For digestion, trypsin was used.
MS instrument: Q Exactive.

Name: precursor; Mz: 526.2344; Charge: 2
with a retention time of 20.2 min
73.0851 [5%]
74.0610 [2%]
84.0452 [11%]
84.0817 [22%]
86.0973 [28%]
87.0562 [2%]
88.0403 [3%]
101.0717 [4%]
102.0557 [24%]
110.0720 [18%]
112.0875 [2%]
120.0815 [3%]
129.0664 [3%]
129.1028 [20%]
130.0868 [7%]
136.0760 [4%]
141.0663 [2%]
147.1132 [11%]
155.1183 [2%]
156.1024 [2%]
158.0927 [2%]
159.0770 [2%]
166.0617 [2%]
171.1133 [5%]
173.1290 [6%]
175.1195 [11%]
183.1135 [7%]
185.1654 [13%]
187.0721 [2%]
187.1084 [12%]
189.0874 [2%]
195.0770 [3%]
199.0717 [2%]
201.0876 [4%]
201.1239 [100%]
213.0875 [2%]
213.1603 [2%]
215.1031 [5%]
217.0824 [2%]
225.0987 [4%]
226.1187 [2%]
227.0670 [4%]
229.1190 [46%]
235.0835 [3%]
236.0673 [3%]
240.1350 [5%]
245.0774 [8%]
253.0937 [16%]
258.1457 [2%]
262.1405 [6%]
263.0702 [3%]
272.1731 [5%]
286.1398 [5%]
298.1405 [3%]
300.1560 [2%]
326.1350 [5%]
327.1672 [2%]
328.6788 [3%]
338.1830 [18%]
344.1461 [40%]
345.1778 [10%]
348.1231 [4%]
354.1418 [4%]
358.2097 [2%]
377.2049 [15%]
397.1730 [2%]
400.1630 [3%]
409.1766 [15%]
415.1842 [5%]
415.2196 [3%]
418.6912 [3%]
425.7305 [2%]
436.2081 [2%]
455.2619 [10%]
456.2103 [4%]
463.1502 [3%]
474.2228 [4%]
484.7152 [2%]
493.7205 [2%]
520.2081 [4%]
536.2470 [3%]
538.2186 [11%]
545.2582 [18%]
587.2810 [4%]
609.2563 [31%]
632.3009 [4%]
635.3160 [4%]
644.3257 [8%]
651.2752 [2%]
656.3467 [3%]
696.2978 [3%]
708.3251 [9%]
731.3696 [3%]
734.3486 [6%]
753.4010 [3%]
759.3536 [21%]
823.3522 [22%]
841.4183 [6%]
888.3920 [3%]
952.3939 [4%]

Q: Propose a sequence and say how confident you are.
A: VEDVAEM[+15.9949]DK
Certainty: 99%

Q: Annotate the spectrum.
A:
E-H2O immonium 84.0452
K-NH3 immonium 84.0817
D immonium 88.0403
E immonium 102.0557
y1-H2O 129.1028
y1-NH3 130.0868
y1 147.1132
a2 201.1239
b2 229.1190
y2 262.1405
internal DVA 286.1398
internal VAE 300.1560
b3-H2O 326.1350
b3 344.1461
y3-CH4SO 345.1778
internal AEM[+15.9949] 348.1231
y3 409.1766
internal EDVA 415.1842
internal AEM[+15.9949]D 463.1502
y4-CH4SO 474.2228
y4-H2O 520.2081
y4 538.2186
y5-CH4SO 545.2582
y5 609.2563
y6-CH4SO 644.3257
y6 708.3251
y7-CH4SO 759.3536
y7 823.3522
y8-CH4SO 888.3920
y8 952.3939